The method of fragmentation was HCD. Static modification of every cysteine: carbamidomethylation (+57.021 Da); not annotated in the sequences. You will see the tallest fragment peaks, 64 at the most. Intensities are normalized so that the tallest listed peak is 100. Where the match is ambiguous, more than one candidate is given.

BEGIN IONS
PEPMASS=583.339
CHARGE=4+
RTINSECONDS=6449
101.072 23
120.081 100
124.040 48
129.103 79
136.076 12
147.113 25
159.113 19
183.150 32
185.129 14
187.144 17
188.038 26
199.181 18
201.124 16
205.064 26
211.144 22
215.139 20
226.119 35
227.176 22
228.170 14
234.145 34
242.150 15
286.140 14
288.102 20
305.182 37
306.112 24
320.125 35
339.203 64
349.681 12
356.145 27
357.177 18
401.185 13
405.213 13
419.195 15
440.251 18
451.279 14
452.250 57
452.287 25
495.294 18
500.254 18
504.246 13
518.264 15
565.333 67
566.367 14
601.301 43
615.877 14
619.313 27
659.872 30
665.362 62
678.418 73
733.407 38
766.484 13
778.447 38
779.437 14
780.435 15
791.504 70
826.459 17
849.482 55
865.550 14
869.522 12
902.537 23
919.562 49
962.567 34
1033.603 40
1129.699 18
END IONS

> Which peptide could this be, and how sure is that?
VKPQILSVFGDIALAIGGEFKK
Conf.: fairly high

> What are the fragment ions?
imm. Q	101.072
imm. F	120.081
y1-H2O	129.103
y1	147.113
b2-NH3	211.144
b2	228.170
int. AIG	242.150
int. GDI	286.140
int. FGD	320.125
int. PQI	339.203
int. GDIA	357.177
int. EFK	405.213
int. VFGD	419.195
y13^3	440.251
int. PQIL	452.287
y11-NH3^2	565.333
b5	566.367
y13^2	659.872
y6	665.362
y14^2	733.407
b7	766.484
y7	778.447
y16^2	826.459
y8	849.482
b8	865.550
y9	962.567
y10	1033.603

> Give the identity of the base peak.
m/z: 120.081 | Ion: imm. F | Description: the immonium ion of phenylalanine

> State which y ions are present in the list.
y1, y6, y7, y8, y9, y10, y13, y14 and y16.

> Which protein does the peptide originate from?
Importin subunit beta-1 (KPNB1, Q14974), residues 709 to 730.